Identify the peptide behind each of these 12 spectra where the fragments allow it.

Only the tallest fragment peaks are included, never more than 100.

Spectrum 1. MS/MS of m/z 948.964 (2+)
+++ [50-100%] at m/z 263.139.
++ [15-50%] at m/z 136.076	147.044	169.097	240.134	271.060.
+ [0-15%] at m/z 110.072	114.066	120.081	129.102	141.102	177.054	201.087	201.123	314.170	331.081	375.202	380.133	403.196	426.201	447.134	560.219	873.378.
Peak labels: 263.139 [y2], 426.201 [y3], 201.087 [b2], 314.170 [b3], 873.378 [b8], 141.102 [internal PA-CO], 169.097 [internal PA], 201.123 [internal LS], 240.134 [internal PAA], 403.196 [internal PAAY], 447.134 [internal SEDD], 120.081 [immonium F], 136.076 [immonium Y]
Assignment: AELSEDDIFVIPAAYPF
Posterior probability: 85%
Theoretical neutral mass: 1895.9193 Da; Explained intensity: 70%; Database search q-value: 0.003

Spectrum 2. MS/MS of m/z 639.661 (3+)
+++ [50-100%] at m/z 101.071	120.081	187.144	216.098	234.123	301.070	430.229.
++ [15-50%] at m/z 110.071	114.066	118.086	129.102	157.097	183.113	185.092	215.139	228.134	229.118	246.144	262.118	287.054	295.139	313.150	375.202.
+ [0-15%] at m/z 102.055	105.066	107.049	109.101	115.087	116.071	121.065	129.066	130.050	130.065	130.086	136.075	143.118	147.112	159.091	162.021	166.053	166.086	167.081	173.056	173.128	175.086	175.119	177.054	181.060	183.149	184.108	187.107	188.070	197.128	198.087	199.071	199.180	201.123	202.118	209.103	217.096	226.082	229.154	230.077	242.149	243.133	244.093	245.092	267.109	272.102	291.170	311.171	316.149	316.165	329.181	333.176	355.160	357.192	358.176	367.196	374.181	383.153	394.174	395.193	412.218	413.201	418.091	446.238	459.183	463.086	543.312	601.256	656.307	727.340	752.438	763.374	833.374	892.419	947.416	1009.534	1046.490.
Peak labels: 118.086 [y1], 246.144 [y2], 333.176 [y3], 430.229 [y4], 543.312 [y5], 262.118 [b2], 375.202 [b3], 446.238 [b4], 833.374 [b8], 947.416 [b9], 1046.490 [b10], 228.134 [y2-H2O], 229.118 [y2-NH3], 316.149 [y3-NH3], 412.218 [y4-H2O], 413.201 [y4-NH3], 245.092 [b2-NH3], 357.192 [b3-H2O], 358.176 [b3-NH3], 234.123 [a2], 198.087 [internal AGS-H2O], 216.098 [internal AGS], 242.149 [internal LAG], 295.139 [internal PSQ-H2O], 311.171 [internal ISQ-H2O], 313.150 [internal PSQ], 329.181 [internal ISQ], 101.071 [immonium Q], 120.081 [immonium F]
Assignment: NFLAGSQDNVISQIPSQV
Posterior probability: 99%
Theoretical neutral mass: 1915.9640 Da; Explained intensity: 47%; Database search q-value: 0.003

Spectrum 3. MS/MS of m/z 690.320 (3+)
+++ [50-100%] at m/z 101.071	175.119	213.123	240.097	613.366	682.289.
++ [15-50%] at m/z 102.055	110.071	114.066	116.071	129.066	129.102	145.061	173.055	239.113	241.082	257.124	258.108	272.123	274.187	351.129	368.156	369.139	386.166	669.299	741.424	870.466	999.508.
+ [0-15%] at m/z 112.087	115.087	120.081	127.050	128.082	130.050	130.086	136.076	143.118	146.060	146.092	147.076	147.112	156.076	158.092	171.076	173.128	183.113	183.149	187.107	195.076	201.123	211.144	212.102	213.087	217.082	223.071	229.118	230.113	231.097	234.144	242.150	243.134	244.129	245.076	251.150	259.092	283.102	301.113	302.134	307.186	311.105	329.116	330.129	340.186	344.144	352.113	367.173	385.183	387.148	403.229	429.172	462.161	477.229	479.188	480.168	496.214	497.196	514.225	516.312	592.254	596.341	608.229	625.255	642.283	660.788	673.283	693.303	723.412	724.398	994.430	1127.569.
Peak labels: nothing assigned
Assignment: no reliable match

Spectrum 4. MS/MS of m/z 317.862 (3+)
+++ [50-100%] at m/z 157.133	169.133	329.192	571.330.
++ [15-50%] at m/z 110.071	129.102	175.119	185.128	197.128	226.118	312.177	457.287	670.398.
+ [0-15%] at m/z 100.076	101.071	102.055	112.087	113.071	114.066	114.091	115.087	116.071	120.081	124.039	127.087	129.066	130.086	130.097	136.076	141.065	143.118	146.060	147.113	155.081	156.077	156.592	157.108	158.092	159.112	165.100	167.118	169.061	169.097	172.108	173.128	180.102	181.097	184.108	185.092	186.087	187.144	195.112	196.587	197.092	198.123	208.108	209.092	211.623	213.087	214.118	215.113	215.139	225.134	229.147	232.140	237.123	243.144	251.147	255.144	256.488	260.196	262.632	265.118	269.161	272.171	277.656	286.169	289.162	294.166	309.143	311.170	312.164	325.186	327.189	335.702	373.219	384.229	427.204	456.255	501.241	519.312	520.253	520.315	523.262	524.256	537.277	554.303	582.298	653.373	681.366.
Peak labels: 175.119 [y1], 232.140 [y2], 329.192 [y3], 165.100 [y3++], 457.287 [y4], 229.147 [y4++], 571.330 [y5], 286.169 [y5++], 670.398 [y6], 335.702 [y6++], 384.229 [y7++], 256.488 [y7+++], 185.128 [b2], 157.108 [y1-H2O], 158.092 [y1-NH3], 215.113 [y2-NH3], 312.164 [y3-NH3], 554.303 [y5-NH3], 277.656 [y5-NH3++], 653.373 [y6-NH3], 327.189 [y6-NH3++], 167.118 [b2-H2O], 157.133 [a2], 127.087 [internal PG-CO], 155.081 [internal PG], 169.133 [internal PV-CO], 197.128 [internal PV], 214.118 [internal VN], 243.144 [internal NK], 311.170 [internal PVN], 112.087 [immonium R-NH3]
Assignment: AIPVNKPGR
Posterior probability: 99%
Theoretical neutral mass: 950.5661 Da; Explained intensity: 60%; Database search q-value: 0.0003

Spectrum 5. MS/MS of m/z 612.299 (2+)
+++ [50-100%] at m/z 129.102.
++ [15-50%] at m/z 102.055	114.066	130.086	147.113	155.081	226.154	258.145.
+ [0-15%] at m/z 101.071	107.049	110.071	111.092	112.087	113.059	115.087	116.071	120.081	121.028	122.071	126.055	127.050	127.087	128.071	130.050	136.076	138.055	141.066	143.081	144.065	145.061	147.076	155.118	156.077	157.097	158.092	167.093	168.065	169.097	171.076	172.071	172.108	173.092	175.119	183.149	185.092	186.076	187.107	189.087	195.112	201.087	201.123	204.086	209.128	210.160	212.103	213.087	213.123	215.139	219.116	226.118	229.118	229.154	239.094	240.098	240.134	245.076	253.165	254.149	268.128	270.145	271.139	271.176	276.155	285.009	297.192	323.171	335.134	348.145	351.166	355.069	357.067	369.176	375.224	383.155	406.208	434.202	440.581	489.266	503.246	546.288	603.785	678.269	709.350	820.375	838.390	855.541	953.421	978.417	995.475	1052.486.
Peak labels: 147.113 [y1], 276.155 [y2], 375.224 [y3], 489.266 [y4], 546.288 [y5], 709.350 [y6], 838.390 [y7], 953.421 [y8], 1052.486 [y9], 172.108 [b1], 271.176 [b2], 129.102 [y1-H2O], 130.086 [y1-NH3], 258.145 [y2-H2O], 820.375 [y7-H2O], 253.165 [b2-H2O], 254.149 [b2-NH3], 369.176 [b3-NH3], 603.785 [prec-NH3++], 271.139 [internal GNV], 335.134 [internal YGN], 434.202 [internal YGNV], 102.055 [immonium E], 136.076 [immonium Y]
Assignment: (carb)-KVDEYGNVEK
Posterior probability: 90%
Theoretical neutral mass: 1222.5830 Da; Explained intensity: 42%; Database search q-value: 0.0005

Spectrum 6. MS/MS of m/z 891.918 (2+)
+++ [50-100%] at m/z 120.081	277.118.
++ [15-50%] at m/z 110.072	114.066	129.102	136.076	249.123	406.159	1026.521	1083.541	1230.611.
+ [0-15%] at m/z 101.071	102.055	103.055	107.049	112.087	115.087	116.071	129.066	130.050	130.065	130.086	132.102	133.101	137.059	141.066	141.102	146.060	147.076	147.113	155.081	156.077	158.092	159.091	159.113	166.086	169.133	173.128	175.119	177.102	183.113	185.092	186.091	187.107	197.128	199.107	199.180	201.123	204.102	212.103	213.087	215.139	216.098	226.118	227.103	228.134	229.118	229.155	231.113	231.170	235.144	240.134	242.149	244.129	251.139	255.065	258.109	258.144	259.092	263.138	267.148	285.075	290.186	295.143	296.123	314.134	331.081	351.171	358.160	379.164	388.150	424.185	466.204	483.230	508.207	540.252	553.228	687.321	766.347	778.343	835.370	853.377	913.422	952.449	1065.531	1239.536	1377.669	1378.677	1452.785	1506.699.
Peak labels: 132.102 [y1], 231.170 [y2], 1026.521 [y10], 1083.541 [y11], 1230.611 [y12], 1377.669 [y13], 277.118 [b2], 406.159 [b3], 553.228 [b4], 1239.536 [b11], 1065.531 [y11-H2O], 388.150 [b3-H2O], 249.123 [a2], 155.081 [internal GP], 159.113 [internal SV-CO], 185.092 [internal DP-CO], 187.107 [internal SV], 199.107 [internal PE-CO], 212.103 [internal GPG], 213.087 [internal DP], 227.103 [internal PE], 259.092 [internal EE], 267.148 [internal FF-CO], 295.143 [internal FF], 296.123 [internal PES-H2O], 314.134 [internal PES], 424.185 [internal EFF], 483.230 [internal PGGRD], 102.055 [immonium E], 112.087 [immonium R-NH3], 120.081 [immonium F], 1378.677 [y13 isotope]
Assignment: FEEFFGPGGRDPESVL
Posterior probability: 99%
Theoretical neutral mass: 1781.8261 Da; Explained intensity: 53%; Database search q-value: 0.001

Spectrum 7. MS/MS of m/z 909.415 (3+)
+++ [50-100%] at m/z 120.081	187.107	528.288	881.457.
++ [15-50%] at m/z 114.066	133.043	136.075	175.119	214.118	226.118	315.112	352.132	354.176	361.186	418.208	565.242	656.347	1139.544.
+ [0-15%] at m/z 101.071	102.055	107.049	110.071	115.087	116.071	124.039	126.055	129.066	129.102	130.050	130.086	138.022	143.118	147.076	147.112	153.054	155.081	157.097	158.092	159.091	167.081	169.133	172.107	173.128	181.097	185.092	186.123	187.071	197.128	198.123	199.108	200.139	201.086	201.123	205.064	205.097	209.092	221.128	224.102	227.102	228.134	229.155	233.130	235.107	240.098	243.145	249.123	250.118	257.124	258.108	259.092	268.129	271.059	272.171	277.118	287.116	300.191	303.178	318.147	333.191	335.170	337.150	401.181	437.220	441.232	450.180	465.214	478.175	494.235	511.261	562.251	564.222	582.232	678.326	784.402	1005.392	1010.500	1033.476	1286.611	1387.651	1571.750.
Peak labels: 175.119 [y1], 303.178 [y2], 528.288 [y4], 656.347 [y5], 784.402 [y6], 881.457 [y7], 441.232 [y7++], 1010.500 [y8], 1139.544 [y9], 1286.611 [y10], 1387.651 [y11], 1571.750 [y13], 214.118 [b2], 361.186 [b3], 418.208 [b4], 565.242 [b5], 678.326 [b6], 158.092 [y1-NH3], 511.261 [y4-NH3], 186.123 [a2], 333.191 [a3], 155.081 [internal PG], 157.097 [internal PS-CO], 167.081 [internal PS-H2O], 185.092 [internal PS], 198.123 [internal PQ-CO], 199.108 [internal EP-CO], 205.064 [internal GM(ox)], 205.097 [internal FG], 209.092 [internal EP-H2O], 221.128 [internal TF-CO], 226.118 [internal PQ], 227.102 [internal EP], 249.123 [internal TF], 257.124 [internal QQ], 259.092 [internal EE], 277.118 [internal FE], 315.112 [internal PGC(cam)], 318.147 [internal GM(ox)I], 352.132 [internal FGM(ox)], 354.176 [internal PQQ], 465.214 [internal IFGM(ox)], 478.175 [internal YPGC(cam)], 562.251 [internal PSTFE], 101.071 [immonium Q], 102.055 [immonium E], 120.081 [immonium F], 133.043 [immonium C(cam)], 136.075 [immonium Y]
Assignment: (carb)-GIFGM(ox)IYPGC(cam)PSTFEEPQQPQQR
Posterior probability: 90%
Theoretical neutral mass: 2725.2265 Da; Explained intensity: 66%; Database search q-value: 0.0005

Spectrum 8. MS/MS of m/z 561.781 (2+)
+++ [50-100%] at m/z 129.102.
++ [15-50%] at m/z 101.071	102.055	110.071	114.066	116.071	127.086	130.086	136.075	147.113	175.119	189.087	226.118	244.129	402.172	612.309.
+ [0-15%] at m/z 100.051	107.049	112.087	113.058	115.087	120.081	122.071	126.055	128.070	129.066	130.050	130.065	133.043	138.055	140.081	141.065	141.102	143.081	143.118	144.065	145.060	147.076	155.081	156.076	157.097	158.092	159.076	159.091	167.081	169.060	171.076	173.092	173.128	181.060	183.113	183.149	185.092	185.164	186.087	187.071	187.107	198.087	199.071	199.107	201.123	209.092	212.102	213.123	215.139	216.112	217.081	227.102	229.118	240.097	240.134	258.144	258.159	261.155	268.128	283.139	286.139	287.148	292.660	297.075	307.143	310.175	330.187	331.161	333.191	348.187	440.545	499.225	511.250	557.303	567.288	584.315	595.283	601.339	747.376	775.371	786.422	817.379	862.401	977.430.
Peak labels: 147.113 [y1], 261.155 [y2], 348.187 [y3], 511.250 [y4], 287.148 [b2], 402.172 [b3], 499.225 [b4], 612.309 [b5], 775.371 [b6], 862.401 [b7], 129.102 [y1-H2O], 130.086 [y1-NH3], 244.129 [y2-NH3], 331.161 [y3-NH3], 595.283 [b5-NH3], 584.315 [a5], 747.376 [a6], 112.087 [immonium R-NH3], 136.075 [immonium Y]
Assignment: (carb)-SRDPIYSNK
Posterior probability: 75%

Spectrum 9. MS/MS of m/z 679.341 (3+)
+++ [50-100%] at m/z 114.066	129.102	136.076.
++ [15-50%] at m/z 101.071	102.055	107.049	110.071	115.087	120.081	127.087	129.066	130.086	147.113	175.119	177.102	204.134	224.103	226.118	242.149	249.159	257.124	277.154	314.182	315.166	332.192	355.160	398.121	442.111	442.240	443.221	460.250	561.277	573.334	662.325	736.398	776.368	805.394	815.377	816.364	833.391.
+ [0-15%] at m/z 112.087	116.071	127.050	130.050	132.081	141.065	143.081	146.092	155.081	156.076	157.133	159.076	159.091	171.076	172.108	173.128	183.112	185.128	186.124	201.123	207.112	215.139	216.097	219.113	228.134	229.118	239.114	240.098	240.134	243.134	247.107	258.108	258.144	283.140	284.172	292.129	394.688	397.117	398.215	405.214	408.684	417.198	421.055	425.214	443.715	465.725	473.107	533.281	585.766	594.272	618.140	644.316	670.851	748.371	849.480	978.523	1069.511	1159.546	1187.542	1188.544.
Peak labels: 147.113 [y1], 204.134 [y2], 332.192 [y3], 460.250 [y4], 573.334 [y5], 736.398 [y6], 849.480 [y7], 978.523 [y8], 398.215 [b3], 561.277 [b4], 662.325 [b5], 776.368 [b6], 833.391 [b7], 417.198 [b7++], 465.725 [b8++], 1187.542 [b10], 594.272 [b10++], 129.102 [y1-H2O], 130.086 [y1-NH3], 186.124 [y2-H2O], 314.182 [y3-H2O], 315.166 [y3-NH3], 442.240 [y4-H2O], 443.221 [y4-NH3], 644.316 [b5-H2O], 815.377 [b7-H2O], 816.364 [b7-NH3], 408.684 [b7-NH3++], 585.766 [b10-NH3++], 533.281 [a4], 748.371 [a6], 805.394 [a7], 1159.546 [a10], 283.140 [internal GPQ], 355.160 [internal PQE], 405.214 [internal YIQ], 101.071 [immonium Q], 102.055 [immonium E], 112.087 [immonium R-NH3], 136.076 [immonium Y], 1188.544 [b10 isotope]
Assignment: (cam)-RPSYTNGPQEIYIQQGK
Posterior probability: 65%

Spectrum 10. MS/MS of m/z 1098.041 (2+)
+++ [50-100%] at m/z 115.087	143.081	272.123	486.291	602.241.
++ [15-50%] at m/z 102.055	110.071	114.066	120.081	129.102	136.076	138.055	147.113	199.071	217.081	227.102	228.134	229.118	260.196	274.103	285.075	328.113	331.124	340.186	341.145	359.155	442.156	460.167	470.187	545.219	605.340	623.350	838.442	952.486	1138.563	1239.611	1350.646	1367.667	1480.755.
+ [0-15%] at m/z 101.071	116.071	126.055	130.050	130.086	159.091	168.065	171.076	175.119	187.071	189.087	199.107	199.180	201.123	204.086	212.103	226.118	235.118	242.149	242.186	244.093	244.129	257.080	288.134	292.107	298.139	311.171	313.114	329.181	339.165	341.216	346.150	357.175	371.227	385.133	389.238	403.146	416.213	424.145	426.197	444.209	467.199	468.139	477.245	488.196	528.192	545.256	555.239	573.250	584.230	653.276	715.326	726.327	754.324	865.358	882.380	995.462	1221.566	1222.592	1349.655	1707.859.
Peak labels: 147.113 [y1], 260.196 [y2], 389.238 [y3], 486.291 [y4], 623.350 [y5], 838.442 [y7], 952.486 [y8], 1138.563 [y9], 1239.611 [y10], 1367.667 [y11], 1480.755 [y12], 143.081 [b1], 272.123 [b2], 359.155 [b3], 488.196 [b4], 545.219 [b5], 602.241 [b6], 715.326 [b7], 129.102 [y1-H2O], 130.086 [y1-NH3], 242.186 [y2-H2O], 371.227 [y3-H2O], 605.340 [y5-H2O], 1222.592 [y10-NH3], 1349.655 [y11-H2O], 1350.646 [y11-NH3], 341.145 [b3-H2O], 470.187 [b4-H2O], 584.230 [b6-H2O], 115.087 [a1], 244.129 [a2], 187.071 [internal EG], 189.087 [internal ES-CO], 199.071 [internal ES-H2O], 199.107 [internal PE-CO], 217.081 [internal ES], 227.102 [internal PE], 228.134 [internal GGL], 235.118 [internal HP], 242.149 [internal IQ], 244.093 [internal EGG], 274.103 [internal SEG], 288.134 [internal TW], 331.124 [internal SEGG], 340.186 [internal PEL], 341.216 [internal GGLI], 357.175 [internal EGGL], 403.146 [internal ESEG], 467.199 [internal NSQH], 477.245 [internal HPEL], 101.071 [immonium Q], 102.055 [immonium E], 110.071 [immonium H], 159.091 [immonium W]
Assignment: (carb)-VESEGGLIQTWNSQHPELK
Posterior probability: 90%
Theoretical neutral mass: 2194.0655 Da; Explained intensity: 69%; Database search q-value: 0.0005

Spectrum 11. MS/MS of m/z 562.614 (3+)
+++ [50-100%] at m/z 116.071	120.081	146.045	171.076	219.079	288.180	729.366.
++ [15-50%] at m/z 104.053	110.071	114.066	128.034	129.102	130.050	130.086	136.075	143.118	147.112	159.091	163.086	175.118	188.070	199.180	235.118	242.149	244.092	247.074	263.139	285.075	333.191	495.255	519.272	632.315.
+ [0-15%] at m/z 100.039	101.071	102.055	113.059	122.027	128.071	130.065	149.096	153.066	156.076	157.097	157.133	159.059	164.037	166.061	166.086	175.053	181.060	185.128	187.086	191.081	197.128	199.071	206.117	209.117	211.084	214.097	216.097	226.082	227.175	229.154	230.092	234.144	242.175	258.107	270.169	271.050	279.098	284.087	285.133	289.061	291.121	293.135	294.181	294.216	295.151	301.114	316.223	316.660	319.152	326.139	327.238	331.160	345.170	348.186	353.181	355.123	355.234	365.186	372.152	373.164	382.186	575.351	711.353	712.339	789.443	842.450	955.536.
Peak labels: 147.112 [y1], 234.144 [y2], 348.186 [y3], 495.255 [y4], 632.315 [y5], 316.660 [y5++], 729.366 [y6], 365.186 [y6++], 842.450 [y7], 955.536 [y8], 247.074 [b2], 129.102 [y1-H2O], 130.086 [y1-NH3], 331.160 [y3-NH3], 166.086 [y3-NH3++], 711.353 [y6-H2O], 712.339 [y6-NH3], 219.079 [a2], 242.149 [internal GAL], 258.107 [internal EGA], 301.114 [internal NEG], 355.234 [internal GALL], 372.152 [internal NEGA], 382.186 [internal PHF], 102.055 [immonium E], 104.053 [immonium M], 110.071 [immonium H], 120.081 [immonium F]
Assignment: DMNEGALLLPHFNSK
Posterior probability: 99%
Theoretical neutral mass: 1684.8243 Da; Explained intensity: 32%; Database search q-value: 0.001

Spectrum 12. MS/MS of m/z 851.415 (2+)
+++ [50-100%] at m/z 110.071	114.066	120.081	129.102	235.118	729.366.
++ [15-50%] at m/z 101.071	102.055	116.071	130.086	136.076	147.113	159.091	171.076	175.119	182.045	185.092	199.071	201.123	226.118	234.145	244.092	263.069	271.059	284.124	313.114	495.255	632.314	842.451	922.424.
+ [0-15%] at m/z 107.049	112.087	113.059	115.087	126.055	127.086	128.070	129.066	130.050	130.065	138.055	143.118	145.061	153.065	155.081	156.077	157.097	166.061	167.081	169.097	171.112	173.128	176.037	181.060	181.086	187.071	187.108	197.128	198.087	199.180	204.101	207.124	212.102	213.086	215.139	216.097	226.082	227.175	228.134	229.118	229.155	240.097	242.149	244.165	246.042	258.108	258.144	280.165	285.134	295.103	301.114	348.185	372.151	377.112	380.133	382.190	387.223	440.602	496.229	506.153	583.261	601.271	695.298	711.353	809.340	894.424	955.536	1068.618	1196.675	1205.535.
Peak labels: 147.113 [y1], 234.145 [y2], 348.185 [y3], 495.255 [y4], 632.314 [y5], 729.366 [y6], 842.451 [y7], 955.536 [y8], 1068.618 [y9], 1196.675 [y11], 263.069 [b2], 377.112 [b3], 506.153 [b4], 129.102 [y1-H2O], 130.086 [y1-NH3], 711.353 [y6-H2O], 199.071 [b2-CH4SO], 313.114 [b3-CH4SO], 240.097 [internal EGA-H2O], 242.149 [internal GAL], 258.108 [internal EGA], 301.114 [internal NEG], 372.151 [internal NEGA], 382.190 [internal PHF], 496.229 [internal PHFN], 583.261 [internal PHFNS], 102.055 [immonium E], 110.071 [immonium H], 120.081 [immonium F]
Assignment: DM(ox)NEGALLLPHFNSK
Posterior probability: 99%
Theoretical neutral mass: 1700.8192 Da; Explained intensity: 40%; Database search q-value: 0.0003

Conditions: Digest: trypsin.